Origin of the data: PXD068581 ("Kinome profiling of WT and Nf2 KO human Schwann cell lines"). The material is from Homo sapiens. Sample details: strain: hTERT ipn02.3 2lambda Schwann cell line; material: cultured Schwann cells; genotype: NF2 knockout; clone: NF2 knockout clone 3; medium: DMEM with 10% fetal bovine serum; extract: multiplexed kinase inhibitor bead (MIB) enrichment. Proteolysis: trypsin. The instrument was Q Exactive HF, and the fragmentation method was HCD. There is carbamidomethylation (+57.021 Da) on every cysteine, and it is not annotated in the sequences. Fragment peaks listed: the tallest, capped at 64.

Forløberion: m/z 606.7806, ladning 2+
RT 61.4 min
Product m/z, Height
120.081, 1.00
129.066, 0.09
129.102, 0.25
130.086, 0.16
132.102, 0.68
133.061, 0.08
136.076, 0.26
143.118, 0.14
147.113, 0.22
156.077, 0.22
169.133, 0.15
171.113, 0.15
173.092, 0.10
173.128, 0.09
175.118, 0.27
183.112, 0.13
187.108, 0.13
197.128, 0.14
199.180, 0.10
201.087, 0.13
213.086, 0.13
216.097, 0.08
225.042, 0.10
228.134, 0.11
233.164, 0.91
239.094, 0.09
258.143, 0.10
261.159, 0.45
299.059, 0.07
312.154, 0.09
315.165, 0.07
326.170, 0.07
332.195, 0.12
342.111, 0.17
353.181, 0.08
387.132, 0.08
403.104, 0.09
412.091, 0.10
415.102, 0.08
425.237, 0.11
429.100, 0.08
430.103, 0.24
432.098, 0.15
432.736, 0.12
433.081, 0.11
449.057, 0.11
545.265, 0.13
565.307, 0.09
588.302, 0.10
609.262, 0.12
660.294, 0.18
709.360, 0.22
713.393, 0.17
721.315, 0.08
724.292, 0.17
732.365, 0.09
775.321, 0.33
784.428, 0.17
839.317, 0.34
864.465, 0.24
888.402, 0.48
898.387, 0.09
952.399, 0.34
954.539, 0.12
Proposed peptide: FLLDDGM(+15.99)ETR
Assignment confidence: 0.99
Modifications: oxidation on M7; Formula: C51H81N13O19S; Calculated mass: 1211.5492 Da; Error: -2.1 ppm; Explained intensity: 40%; Backbone bonds with an ion: 5 of 9; Source protein: Protein mono-ADP-ribosyltransferase PARP4 (PARP4, Q9UKK3); Taxon: Homo sapiens; Neutral mass: 1211.547 Da
Peak labels:
m/z 175.118: y1+
m/z 609.262: y5+
m/z 724.292: y6+
m/z 839.317: y7+
m/z 952.399: y8+
m/z 261.159: b2+
m/z 545.265: y5-CH4SO+
m/z 660.294: y6-CH4SO+
m/z 775.321: y7-CH4SO+
m/z 888.402: y8-CH4SO+
m/z 233.164: a2+
m/z 120.081: F immonium